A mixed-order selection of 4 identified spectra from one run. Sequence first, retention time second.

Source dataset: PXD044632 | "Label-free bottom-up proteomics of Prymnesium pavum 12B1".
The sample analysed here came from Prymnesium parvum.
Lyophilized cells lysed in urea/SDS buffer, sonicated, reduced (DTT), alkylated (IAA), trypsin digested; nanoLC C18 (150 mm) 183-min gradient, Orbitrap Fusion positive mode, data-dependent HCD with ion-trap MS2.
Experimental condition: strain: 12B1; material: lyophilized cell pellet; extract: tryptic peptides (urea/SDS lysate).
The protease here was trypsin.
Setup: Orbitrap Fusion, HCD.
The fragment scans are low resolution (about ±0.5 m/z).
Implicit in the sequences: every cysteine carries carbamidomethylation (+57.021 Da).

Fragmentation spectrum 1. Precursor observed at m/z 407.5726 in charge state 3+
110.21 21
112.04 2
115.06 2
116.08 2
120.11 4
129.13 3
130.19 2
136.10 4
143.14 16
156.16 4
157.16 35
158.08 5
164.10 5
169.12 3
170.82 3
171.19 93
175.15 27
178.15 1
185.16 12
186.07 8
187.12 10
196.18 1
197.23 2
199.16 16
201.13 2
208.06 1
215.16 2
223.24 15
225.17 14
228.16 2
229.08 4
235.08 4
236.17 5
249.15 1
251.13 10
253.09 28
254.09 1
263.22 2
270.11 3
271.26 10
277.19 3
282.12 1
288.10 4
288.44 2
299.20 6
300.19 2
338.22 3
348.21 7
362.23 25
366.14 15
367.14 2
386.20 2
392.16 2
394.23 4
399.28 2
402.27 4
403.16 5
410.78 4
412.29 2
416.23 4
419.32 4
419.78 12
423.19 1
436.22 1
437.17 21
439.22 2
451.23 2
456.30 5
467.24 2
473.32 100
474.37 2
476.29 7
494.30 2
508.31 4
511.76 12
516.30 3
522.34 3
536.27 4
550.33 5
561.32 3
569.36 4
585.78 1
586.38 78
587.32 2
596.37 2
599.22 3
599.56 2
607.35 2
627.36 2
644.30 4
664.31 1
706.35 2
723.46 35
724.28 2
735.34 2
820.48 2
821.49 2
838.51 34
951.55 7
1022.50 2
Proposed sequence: VVALDHIGQIR
Certainty: confident, 99%
Peak annotations:
- 473.32: y4
- 171.19: a2
- 586.38: y5
- 157.16: y1-H2O
- 723.46: y6
- 838.51: y7
- 175.15: y1
- 362.23: y6++
- 110.21: H immonium
- 199.16: b2
- 511.76: y9++
- 419.78: y7++
- 271.26: y2-NH3
- 951.55: y8
- 476.29: y8++
- 456.30: y4-NH3
- 569.36: y5-NH3
- 416.23: y3
- 561.32: y10++
- 270.11: b3
- 820.48: y7-H2O
- 587.32: y5 13C
- 399.28: y3-NH3
- 474.37: y4 13C
- 724.28: y6 13C
- 821.49: y7-H2O 13C
tR = 63.6 min

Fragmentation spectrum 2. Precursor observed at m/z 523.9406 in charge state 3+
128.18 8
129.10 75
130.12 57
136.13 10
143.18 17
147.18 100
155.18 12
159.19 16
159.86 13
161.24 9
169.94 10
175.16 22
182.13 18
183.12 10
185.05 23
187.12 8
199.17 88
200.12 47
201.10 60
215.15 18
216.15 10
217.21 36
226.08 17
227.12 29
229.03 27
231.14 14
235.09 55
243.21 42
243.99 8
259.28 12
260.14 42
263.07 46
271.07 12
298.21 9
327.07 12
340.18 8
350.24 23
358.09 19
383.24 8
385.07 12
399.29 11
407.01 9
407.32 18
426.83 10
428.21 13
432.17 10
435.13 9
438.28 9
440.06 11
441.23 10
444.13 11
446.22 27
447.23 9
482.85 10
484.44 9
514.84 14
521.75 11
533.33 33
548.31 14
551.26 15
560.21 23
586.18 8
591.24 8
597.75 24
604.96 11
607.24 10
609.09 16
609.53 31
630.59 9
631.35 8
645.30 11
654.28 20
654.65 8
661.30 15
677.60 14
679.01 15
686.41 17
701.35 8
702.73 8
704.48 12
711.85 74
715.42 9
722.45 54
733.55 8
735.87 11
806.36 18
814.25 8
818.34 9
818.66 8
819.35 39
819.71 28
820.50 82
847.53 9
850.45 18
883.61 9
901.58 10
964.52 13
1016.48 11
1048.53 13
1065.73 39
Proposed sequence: FDLETNKISDFIK
Certainty: confident, 99%
Peak annotations:
- 147.18: y1
- 129.10: y1-H2O
- 711.85: y12++
- 235.09: a2
- 722.45: y6
- 263.07: b2
- 260.14: y2
- 1065.73: y9
- 533.33: y9++
- 609.53: y5
- 407.32: y3
- 850.45: y7
- 1048.53: b9
- 964.52: y8
- 482.85: y8++
- 654.65: y11++
tR = 95.1 min

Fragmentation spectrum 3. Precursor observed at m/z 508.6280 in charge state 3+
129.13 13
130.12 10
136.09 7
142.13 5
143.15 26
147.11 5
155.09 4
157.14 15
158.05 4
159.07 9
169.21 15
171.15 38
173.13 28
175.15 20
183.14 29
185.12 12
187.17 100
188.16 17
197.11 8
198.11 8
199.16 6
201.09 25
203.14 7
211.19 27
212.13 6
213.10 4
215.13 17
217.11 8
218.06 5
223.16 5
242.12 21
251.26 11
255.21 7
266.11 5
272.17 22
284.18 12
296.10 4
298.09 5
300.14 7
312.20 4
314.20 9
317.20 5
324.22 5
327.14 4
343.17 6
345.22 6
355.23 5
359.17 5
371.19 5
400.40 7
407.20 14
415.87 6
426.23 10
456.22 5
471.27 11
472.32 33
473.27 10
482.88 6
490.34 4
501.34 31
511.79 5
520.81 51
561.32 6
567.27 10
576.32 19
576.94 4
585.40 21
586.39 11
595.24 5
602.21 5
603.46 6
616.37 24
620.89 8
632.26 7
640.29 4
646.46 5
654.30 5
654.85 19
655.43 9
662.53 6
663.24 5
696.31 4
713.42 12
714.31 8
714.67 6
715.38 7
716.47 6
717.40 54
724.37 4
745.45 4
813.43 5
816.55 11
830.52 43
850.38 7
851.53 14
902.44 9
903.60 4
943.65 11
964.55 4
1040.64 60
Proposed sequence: LGLAEPLLTDTKPR
Certainty: confident, 99%
Peak annotations:
- 1040.64: y9
- 717.40: y6
- 520.81: y9++
- 830.52: y7
- 171.15: b2
- 472.32: y8++
- 501.34: y4
- 143.15: a2
- 616.37: y5
- 272.17: y2
- 585.40: y10++
- 175.15: y1
- 576.32: y10-H2O++
- 157.14: y1-H2O
- 284.18: b3
- 251.26: y4++
- 471.27: y13+++
- 943.65: y8
- 620.89: y11++
- 400.40: y3
- 255.21: y2-NH3
- 415.87: y7++
- 355.23: b4
tR = 76.0 min

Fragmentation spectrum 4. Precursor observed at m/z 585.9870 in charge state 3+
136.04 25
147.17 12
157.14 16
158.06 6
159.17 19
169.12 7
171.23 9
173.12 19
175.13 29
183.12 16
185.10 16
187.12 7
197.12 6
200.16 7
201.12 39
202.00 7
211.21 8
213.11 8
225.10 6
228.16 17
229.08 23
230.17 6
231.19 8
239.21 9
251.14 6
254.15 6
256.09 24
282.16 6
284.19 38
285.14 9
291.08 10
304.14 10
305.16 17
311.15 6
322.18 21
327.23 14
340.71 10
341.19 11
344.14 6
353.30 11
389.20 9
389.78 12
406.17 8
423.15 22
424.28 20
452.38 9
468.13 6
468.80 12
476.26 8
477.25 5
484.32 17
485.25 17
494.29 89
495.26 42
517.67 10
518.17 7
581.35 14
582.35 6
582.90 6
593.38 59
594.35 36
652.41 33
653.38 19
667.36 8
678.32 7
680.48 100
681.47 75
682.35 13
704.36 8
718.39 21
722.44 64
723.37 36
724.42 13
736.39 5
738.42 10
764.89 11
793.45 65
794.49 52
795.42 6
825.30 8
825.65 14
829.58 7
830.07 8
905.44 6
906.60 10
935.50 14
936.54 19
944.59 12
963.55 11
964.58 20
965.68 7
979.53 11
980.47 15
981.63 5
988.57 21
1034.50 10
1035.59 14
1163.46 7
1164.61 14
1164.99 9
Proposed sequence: VEVRPVPWAEVATFR
Certainty: confident, 99%
Peak annotations:
- 680.48: b6
- 494.29: y4
- 793.45: y7
- 722.44: y6
- 593.38: y5
- 201.12: a2
- 723.37: y6 13C
- 652.41: a6
- 175.13: y1
- 229.08: b2
- 423.15: y3
- 322.18: y2
- 159.17: W immonium
- 305.16: y2-NH3
- 484.32: b4
- 157.14: y1-H2O
- 581.35: b5
- 963.55: b8
- 979.53: y8
- 1034.50: b9
- 304.14: y2-H2O
- 340.71: b6++
- 389.20: b7++
- 406.17: y3-NH3
- 476.26: y4-H2O
- 211.21: b2-H2O
- 667.36: b12++
- 704.36: y6-H2O
tR = 94.2 min